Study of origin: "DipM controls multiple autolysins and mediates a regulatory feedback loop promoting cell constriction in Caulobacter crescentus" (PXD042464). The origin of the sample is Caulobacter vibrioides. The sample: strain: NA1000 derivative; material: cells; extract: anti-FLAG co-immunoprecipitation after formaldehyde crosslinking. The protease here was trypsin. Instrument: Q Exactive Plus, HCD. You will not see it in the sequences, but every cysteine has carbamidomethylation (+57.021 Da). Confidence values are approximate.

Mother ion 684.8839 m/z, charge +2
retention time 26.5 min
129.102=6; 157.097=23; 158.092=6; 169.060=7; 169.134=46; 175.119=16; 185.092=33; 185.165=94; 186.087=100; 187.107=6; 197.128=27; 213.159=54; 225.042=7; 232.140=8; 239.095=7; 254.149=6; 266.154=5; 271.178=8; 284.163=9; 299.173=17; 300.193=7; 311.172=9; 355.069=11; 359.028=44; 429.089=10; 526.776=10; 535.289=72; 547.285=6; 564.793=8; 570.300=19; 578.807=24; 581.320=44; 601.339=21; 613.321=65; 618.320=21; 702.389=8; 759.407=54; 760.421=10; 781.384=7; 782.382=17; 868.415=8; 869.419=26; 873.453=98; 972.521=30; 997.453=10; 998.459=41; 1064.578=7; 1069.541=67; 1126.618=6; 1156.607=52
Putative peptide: IVSPVNGTAQNLR
Confidence: 0.99
Could also be: none
PTMs: none
Formula: C58H101N19O19
Calculated monoisotopic mass: 1367.7521 Da
Mass error: +0.8 ppm
Share of listed intensity explained: 54%
Protein match: Membrane fusion protein (MFP) family protein (rsaE, A0A0H3C6E1)
Location: 288-300
Taxon: Caulobacter vibrioides
Order not fixed by the main ion series: I1-V2, A9-L12
Labelled peaks: 175.12 [y1]; 601.34 [y5]; 702.39 [y6]; 759.41 [y7]; 873.45 [y8]; 972.52 [y9]; 535.29 [y10^2]; 1156.61 [y11]; 578.81 [y11^2]; 213.16 [b2]; 300.19 [b3]; 158.09 [y1-17]; 271.18 [y2-17]; 526.78 [y10-17^2]; 185.17 [a2]; 157.10 [internal SP-28]; 169.13 [internal PV-28]; 185.09 [internal SP]; 187.11 [internal VS]; 197.13 [internal PV]; 311.17 [internal PVN]
Likely co-fragmented peptide: ANIAESYASVEGR (2+, m/z 683.83): 186.09 [b2]; 232.14 [y2]; 299.17 [b3]; 547.29 [y5]; 618.32 [y6]; 781.38 [y7]; 868.42 [y8]; 997.45 [y9]